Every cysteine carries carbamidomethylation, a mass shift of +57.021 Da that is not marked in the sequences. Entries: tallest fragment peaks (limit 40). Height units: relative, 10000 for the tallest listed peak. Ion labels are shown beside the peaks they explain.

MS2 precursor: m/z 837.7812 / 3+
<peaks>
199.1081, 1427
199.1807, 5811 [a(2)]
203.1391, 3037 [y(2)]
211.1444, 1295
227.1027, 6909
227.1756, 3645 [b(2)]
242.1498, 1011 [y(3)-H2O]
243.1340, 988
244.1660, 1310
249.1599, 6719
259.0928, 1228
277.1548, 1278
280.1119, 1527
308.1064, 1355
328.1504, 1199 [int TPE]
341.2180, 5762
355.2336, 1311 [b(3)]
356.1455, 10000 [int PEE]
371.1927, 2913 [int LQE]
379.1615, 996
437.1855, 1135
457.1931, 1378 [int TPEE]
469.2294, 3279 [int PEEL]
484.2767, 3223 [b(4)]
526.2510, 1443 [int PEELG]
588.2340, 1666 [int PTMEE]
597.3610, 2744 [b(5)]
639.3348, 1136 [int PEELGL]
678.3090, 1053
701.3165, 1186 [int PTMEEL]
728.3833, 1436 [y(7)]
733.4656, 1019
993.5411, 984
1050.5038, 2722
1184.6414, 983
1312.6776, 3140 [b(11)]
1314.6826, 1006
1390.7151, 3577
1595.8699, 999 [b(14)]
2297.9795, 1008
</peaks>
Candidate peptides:
  ILQELKPTMEELGLSTPEELGLA - 0.90
Precursor mass error: +1.1 ppm; Bond coverage: 8 of 22; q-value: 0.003; Observed mass: 2510.322 Da; Peptide ends: one end was not made by the enzyme

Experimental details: The protease here was trypsin. Mass spectrometer used: Q Exactive.